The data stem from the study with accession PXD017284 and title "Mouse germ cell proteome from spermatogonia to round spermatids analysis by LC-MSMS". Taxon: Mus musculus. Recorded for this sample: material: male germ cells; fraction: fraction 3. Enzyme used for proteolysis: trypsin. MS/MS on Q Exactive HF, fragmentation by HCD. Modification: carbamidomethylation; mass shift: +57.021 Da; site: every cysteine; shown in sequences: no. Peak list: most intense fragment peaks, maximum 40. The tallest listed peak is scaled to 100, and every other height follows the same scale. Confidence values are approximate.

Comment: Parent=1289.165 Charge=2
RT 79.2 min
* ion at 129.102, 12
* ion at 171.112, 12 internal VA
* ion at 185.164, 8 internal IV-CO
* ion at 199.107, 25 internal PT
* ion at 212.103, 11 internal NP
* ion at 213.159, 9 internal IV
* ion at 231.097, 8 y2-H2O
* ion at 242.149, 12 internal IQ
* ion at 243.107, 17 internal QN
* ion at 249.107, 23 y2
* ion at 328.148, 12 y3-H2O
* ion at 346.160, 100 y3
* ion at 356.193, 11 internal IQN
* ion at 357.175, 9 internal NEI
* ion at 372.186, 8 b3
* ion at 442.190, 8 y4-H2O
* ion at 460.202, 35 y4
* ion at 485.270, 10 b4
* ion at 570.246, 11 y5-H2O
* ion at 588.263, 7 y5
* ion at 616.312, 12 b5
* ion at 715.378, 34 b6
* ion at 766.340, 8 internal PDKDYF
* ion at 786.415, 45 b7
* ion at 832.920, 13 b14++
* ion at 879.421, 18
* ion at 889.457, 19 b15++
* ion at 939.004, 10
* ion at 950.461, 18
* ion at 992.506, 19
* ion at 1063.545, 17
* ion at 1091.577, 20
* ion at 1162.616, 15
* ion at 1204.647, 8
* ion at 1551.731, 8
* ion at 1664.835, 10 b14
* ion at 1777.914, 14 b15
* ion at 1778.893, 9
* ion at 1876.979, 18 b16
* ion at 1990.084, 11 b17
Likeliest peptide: KNEIMVAPDKDYFLIVIQNPTE
Estimated probability: 0.99
Modifications: none
Calculated monoisotopic mass: 2576.3196 Da
Share of listed intensity explained: 77%
Cleavages seen: 12 of 21
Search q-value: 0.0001
Organism: Mus musculus